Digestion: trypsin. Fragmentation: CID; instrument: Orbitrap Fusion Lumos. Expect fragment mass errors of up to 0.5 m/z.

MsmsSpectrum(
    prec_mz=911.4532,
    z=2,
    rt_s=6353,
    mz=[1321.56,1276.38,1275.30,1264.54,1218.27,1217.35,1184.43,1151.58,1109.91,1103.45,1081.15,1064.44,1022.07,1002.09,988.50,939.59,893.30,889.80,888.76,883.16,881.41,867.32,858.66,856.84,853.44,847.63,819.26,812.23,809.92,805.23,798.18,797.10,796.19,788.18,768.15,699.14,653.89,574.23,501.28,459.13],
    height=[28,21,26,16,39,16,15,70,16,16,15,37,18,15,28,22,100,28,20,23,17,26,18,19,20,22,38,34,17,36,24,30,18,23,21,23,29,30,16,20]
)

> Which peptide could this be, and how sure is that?
* ANWEGLSFETLDAIQK | very high, 99%

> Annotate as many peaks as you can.
m/z 459.13: y4 or y8^2
m/z 574.23: y5
m/z 809.92: y14-H2O^2
m/z 819.26: y14^2
m/z 1064.44: y9
m/z 1151.58: y10
m/z 1264.54: y11
m/z 1321.56: y12

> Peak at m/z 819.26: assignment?
The ion at m/z 819.26 is y14^2, corresponding to the last 14 residues (WEGLSFETLDAIQK), charge 2+.

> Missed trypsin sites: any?
Missed cleavages: none.

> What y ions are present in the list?
y5, y9, y10, y11, y12 and y14.